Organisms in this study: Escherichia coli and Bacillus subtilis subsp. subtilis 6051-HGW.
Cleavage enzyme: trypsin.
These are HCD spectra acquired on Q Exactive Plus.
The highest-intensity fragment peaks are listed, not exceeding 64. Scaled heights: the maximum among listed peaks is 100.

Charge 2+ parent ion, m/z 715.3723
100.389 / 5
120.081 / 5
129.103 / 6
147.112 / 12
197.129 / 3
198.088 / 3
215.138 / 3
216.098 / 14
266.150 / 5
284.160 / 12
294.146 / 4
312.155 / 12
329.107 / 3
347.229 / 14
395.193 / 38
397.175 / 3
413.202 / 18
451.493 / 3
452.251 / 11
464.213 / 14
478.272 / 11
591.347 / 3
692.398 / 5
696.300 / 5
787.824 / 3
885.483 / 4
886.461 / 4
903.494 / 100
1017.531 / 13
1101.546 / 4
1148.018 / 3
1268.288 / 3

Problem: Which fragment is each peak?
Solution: {"147.112": "y1 +K", "347.229": "y3 +SI", "478.272": "y4 +M", "591.347": "y5 +I", "692.398": "y6 +T", "903.494": "y8 +PN", "452.251": "y8(2+)", "1017.531": "y9 +N", "312.155": "b3 +(-17.03)-QSI", "413.202": "b4 +T", "129.103": "y1-H2O", "885.483": "y8-H2O", "886.461": "y8-NH3", "294.146": "b3-H2O", "395.193": "b4-H2O", "284.160": "a3", "197.129": "internal IT-H2O", "198.088": "internal TN-H2O", "215.138": "internal IT", "216.098": "internal TN"}

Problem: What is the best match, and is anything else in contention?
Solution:
- (-17.03)-QSITNPNTIMSIK [almost certain, 99%]

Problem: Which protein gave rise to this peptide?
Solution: Chaperone protein DnaK (dnaK, P17820, Bacillus subtilis), residues 56 to 68.

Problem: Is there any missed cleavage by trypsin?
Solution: The peptide contains none.

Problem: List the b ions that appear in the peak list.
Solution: b3 and b4.